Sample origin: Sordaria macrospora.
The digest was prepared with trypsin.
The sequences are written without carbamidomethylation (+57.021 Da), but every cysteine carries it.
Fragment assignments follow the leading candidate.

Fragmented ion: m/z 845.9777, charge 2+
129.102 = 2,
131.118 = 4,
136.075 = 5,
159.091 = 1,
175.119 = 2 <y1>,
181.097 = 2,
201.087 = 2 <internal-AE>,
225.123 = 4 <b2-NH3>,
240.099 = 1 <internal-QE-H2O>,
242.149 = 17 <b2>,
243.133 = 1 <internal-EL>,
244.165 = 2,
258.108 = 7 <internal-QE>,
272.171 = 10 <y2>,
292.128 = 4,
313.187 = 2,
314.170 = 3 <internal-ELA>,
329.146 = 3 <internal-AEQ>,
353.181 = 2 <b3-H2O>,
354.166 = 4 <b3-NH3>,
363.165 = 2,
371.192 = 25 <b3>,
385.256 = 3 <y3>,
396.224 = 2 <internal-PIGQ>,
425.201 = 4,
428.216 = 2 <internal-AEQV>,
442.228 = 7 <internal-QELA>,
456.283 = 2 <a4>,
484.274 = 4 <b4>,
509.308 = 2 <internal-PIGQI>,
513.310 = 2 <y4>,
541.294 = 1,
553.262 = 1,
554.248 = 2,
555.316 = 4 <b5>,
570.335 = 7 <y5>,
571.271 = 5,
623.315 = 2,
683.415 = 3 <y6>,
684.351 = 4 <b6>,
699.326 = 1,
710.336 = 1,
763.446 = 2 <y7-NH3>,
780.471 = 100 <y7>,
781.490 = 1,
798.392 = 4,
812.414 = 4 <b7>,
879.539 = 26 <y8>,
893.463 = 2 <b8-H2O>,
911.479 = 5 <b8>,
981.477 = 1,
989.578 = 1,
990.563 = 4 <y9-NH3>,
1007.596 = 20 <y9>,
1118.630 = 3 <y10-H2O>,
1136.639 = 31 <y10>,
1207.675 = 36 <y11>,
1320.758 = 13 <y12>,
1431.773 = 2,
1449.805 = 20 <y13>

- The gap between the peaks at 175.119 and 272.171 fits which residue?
  With a residue mass of 97.053, proline (P) matches the gap of 97.052.

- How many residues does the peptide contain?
  The peptide is 15 residues long.

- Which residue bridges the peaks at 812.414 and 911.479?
  The gap equals 99.065 and corresponds to valine (V), which has a residue mass of 99.068.

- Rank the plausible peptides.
  IQELAEQVPIGQIPR (confidence 99%)